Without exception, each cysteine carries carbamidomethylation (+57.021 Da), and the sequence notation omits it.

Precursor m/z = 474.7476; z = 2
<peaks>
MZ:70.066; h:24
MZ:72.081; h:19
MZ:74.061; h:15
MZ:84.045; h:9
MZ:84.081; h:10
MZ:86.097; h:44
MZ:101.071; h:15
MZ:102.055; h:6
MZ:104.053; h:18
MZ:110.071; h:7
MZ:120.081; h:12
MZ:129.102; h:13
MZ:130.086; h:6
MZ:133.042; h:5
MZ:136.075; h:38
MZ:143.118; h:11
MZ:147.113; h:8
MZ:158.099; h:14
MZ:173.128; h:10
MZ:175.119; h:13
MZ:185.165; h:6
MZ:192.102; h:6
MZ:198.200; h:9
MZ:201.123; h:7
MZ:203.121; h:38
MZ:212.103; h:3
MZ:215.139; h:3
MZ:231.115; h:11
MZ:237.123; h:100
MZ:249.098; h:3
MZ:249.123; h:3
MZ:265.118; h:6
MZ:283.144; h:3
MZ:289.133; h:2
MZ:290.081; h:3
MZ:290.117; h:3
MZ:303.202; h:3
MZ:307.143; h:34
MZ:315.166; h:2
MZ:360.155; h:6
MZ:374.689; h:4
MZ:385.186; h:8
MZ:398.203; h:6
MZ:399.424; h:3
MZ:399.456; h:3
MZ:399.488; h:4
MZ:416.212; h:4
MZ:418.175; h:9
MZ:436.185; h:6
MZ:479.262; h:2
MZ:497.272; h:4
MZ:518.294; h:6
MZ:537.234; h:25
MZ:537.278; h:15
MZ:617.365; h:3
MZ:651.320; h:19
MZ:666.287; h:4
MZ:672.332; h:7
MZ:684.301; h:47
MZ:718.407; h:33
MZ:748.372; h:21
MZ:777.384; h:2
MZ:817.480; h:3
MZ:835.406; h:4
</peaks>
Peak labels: 175.119 = y1; 537.278 = y4; 651.320 = y5; 748.372 = y6; 374.689 = y6(2+); 835.406 = y7; 201.123 = b2; 173.128 = a2; 70.066 = imm(P); 84.045 = imm(Q-NH3); 86.097 = imm(L/I); 101.071 = imm(Q); 120.081 = imm(F)
Possible sequences: {"ISPNFQSR": 0.99}
PTMs: none; Formula: C41H65N13O13; Theoretical neutral mass: 947.4825 Da; Bonds covered: 5 of 7; Residues whose order the peaks leave open: F5-S7
Probable second peptide in the scan: MVTVNTVGK, charge 2, m/z 474.76; its peaks: 147.113 = y1; 231.115 = b2; 303.202 = y3; 518.294 = y5; 617.365 = y6; 718.407 = y7; 817.480 = y8

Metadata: The sample was obtained from Schistosoma mansoni. Sample details: material: esophageal fragment of adult worm; time: adult, 45 days after mouse infection. Digestion was done with trypsin. The spectra were recorded on Q Exactive HF.